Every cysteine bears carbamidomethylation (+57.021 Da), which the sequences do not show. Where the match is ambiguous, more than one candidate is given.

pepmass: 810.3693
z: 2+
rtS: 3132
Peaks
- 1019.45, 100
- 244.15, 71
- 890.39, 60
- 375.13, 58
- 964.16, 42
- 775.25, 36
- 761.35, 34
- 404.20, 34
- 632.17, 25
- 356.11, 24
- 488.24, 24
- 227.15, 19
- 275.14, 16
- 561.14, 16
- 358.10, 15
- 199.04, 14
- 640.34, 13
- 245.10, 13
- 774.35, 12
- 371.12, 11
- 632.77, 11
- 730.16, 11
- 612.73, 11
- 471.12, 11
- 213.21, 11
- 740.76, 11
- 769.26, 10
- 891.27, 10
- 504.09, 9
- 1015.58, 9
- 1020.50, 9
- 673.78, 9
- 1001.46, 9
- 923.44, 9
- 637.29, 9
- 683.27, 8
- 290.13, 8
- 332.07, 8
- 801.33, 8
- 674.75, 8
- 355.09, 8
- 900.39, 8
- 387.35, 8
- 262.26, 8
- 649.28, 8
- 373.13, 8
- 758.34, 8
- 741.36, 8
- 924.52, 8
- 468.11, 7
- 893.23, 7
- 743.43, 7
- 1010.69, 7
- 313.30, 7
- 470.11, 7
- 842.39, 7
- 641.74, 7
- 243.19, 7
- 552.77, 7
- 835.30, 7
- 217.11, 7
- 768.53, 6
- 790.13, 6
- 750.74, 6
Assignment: DQMLLEEEAGGGQSR
Assignment confidence: 0.99
Other candidates: none
Molecular formula: C64H106N20O27S
Precursor mass error: -1.0 ppm
Cleavages seen: 9 of 14
Protein match: Apolipoprotein B receptor (Apobr, Q8VBT6)
Location: 761-775
Observed mass: 1618.724 Da
Peak labels:
227.15,b2-NH3
244.15,b2
262.26,y2
358.10,b3-NH3
373.13,y3-NH3
375.13,b3
470.11,b4-H2O
471.12,b4-NH3
488.24,b4
561.14,y6
632.17,y7
743.43,y8-H2O
761.35,y8
801.33,parent-H2O(2+)
842.39,b7-NH3
890.39,y9
891.27,y9 13C
1001.46,y10-H2O
1019.45,y10
1020.50,y10 13C

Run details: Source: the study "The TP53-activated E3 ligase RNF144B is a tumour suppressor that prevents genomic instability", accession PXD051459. The sample under study is from Mus musculus. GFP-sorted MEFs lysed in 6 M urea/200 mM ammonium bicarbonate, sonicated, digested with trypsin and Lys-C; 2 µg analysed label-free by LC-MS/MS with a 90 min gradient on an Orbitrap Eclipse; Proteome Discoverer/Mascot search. Experimental condition: material: oncogene-expressing (E1A, HRas G12V) mouse embryonic fibroblasts; genotype: Rnf144b knockdown (shRNA); medium: DMEM with 10% FBS. The proteins were cleaved with trypsin. Mass spectrometer Orbitrap Eclipse, fragmentation HCD. Fragments were measured at unit resolution, so match them within 0.5 m/z.